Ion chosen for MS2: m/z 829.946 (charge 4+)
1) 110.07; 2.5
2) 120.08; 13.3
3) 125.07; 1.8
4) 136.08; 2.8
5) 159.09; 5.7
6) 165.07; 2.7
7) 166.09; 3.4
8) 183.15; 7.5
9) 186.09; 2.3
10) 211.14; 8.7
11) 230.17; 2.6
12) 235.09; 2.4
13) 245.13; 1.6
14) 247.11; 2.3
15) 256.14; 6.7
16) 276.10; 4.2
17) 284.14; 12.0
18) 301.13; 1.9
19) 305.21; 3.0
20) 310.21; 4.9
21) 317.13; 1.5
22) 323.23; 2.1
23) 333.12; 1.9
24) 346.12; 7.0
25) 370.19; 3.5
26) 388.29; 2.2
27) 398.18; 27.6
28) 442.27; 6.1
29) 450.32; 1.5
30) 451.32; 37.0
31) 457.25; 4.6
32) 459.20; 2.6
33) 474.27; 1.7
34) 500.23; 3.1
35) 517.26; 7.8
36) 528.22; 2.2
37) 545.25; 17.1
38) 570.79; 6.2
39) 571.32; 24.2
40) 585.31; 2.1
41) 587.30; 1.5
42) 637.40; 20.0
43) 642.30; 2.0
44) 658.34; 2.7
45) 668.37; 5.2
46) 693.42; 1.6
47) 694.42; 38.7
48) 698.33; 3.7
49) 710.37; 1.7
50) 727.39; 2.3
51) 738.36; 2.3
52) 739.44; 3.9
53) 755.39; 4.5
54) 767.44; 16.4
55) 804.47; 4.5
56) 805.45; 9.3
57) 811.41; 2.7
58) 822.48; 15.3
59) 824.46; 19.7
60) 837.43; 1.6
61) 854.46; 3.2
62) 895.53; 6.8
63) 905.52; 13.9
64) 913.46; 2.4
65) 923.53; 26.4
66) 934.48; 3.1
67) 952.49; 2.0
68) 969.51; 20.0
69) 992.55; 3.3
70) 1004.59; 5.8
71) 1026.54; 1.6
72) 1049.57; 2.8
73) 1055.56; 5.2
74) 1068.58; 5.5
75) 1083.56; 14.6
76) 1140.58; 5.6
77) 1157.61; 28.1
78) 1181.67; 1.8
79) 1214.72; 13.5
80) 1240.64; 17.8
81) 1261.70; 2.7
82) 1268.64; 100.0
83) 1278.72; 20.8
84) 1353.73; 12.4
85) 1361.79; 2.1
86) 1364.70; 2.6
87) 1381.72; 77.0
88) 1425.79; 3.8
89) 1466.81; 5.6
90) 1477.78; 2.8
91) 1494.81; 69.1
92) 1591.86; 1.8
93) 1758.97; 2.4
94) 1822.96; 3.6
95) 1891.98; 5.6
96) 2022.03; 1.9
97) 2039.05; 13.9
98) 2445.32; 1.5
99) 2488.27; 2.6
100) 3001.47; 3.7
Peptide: (tmtpro)-HEPVGVC(cam)GQIIPWNFPLVM(ox)QGWK(tmtpro)
ID confidence: almost certain, 99%
Alternatives: none
PTMs: a TMTpro tag on the N-terminus, carbamidomethylation on C7, oxidation on M19 and a TMTpro tag on K23
Chemical formula: C142[13C]14H236N34[15N]4O37S2
Theoretical neutral mass: 3315.7546 Da
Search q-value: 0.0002
Protein match: Aldehyde dehydrogenase X, mitochondrial (Aldh1b1, Q66HF8)
Position in protein: 175-197
Taxon: Rattus norvegicus
Neutral mass: 3315.755 Da
Residues whose order the peaks leave open: W13-N14
Assigned peaks: 110.07 H immonium | 120.08 F immonium | 159.09 W immonium | 183.15 internal-IP-CO | 186.09 internal-GQ | 211.14 internal-IP | 245.13 internal-FP | 247.11 internal-VM(ox) | 256.14 internal-PW-CO | 276.10 internal-M(ox)Q | 284.14 internal-PW | 301.13 internal-WN | 305.21 intact tag | 310.21 internal-PLV | 317.13 internal-GVC(cam) | 333.12 internal-M(ox)QG | 346.12 internal-C(cam)GQ | 398.18 internal-PWN | 442.27 b1 | 451.32 y1 | 457.25 internal-PLVM(ox) | 459.20 internal-C(cam)GQI | 545.25 internal-PWNF | 570.79 b8++ | 571.32 b2 | 585.31 internal-PLVM(ox)Q | 637.40 y2 | 642.30 internal-PWNFP | 668.37 b3 | 694.42 y3 | 739.44 a4 | 755.39 internal-PWNFPL | 767.44 b4 | 804.47 y4-H2O | 805.45 y4-NH3 | 822.48 y4 | 824.46 b5 | 895.53 a6 | 905.52 b6-H2O | 923.53 b6 | 952.49 y5-NH3 | 969.51 y5 | 1004.59 y6-CH4SO | 1055.56 a7 | 1068.58 y6 | 1083.56 b7 | 1140.58 b8 | 1181.67 y7 | 1214.72 y8-CH4SO | 1240.64 a9 | 1261.70 y8-NH3 | 1268.64 b9 | 1278.72 y8 | 1353.73 a10 | 1361.79 y9-CH4SO | 1364.70 b10-NH3 | 1381.72 b10 | 1425.79 y9 | 1466.81 a11 | 1477.78 b11-NH3 | 1494.81 b11 | 1591.86 b12 | 1758.97 y12-CH4SO | 1822.96 y12 | 1891.98 b14 | 2022.03 b15-NH3 | 2039.05 b15

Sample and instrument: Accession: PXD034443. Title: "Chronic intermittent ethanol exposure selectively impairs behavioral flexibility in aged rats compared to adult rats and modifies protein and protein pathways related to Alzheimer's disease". This sample is of Rattus norvegicus origin. Sample conditions: material: hippocampus; time: young adult (8 weeks old at start); tmt mix: ethanol gavage and water gavage rats; fraction: 17. The protease used was trypsin. What were the spectra measured on? Q Exactive HF.